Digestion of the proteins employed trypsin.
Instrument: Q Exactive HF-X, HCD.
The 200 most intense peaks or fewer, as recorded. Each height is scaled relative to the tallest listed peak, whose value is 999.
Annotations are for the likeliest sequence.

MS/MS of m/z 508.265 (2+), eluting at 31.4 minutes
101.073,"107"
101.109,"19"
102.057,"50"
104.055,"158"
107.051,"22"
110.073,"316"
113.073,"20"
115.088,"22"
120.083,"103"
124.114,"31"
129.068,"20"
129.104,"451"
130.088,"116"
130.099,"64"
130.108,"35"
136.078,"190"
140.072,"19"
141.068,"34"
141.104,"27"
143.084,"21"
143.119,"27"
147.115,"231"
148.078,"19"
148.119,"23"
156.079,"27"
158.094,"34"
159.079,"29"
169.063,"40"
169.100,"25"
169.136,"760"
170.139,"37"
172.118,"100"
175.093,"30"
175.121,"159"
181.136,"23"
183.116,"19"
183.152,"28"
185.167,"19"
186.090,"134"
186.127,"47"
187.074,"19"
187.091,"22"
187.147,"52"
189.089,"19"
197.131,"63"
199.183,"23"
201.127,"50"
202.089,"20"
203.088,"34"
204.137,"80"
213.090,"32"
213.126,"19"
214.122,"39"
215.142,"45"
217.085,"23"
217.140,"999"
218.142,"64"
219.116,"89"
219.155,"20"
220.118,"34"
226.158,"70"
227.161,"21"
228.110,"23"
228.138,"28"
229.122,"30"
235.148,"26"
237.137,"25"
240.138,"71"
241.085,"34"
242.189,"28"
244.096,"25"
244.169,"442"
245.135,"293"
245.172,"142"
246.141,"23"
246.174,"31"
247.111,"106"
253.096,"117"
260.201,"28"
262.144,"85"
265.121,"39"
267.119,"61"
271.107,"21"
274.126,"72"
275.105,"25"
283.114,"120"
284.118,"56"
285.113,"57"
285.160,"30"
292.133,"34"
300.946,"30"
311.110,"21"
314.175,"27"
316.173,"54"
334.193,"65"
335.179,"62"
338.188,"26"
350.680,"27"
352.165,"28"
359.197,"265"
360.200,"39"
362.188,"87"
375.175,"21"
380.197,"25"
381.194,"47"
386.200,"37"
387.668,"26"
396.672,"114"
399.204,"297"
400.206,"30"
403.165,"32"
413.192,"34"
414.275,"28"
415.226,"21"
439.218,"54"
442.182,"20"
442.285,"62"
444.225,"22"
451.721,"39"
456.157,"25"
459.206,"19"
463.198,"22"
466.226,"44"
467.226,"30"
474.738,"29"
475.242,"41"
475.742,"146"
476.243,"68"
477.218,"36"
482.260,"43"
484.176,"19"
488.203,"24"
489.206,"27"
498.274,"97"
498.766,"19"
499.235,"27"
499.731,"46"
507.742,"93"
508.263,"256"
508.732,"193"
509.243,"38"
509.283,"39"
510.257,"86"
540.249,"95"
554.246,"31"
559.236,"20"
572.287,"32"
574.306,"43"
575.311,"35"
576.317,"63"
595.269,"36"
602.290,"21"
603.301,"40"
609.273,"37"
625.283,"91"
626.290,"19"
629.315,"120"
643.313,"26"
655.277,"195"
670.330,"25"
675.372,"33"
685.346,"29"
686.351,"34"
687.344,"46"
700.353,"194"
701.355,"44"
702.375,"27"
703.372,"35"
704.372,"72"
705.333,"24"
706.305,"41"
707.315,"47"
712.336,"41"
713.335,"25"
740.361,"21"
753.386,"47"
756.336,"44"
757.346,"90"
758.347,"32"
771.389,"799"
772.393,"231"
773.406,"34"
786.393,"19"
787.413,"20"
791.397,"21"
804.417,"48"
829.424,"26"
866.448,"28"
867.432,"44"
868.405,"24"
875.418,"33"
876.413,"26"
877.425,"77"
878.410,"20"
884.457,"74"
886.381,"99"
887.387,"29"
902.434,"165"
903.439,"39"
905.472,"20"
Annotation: 101.109 imm. K, 104.055 imm. M, 110.073 imm. H, 129.104 y1-H2O+, 130.088 y1-NH3+, 130.108 y1-H2O+ 13C, 147.115 y1+, 148.119 y1+ 13C, 217.140 a2+, 218.142 a2+ 13C, 245.135 b2+, 246.141 b2+ 13C, 262.144 y2+, 274.126 int MAA, 316.173 b3+, 350.680 y6++, 352.165 int VHD, 381.194 y3-H2O+, 386.200 y7++, 399.204 y3+, 400.206 y3+ 13C, 439.218 int AMVH, 451.721 y8++, 498.274 y4+, 508.263 p++, 629.315 y5+, 700.353 y6+, 701.355 y6+ 13C, 753.386 y7-H2O+, 771.389 y7+, 772.393 y7+ 13C, 902.434 y8+, 903.439 y8+ 13C
Match: LMAAMVHDK (0.99)
Modifications: none; Formula: C43H74N12O12S2; Intensity explained: 38%; Bonds covered: 8 of 8; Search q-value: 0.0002; Neutral mass: 1014.515 Da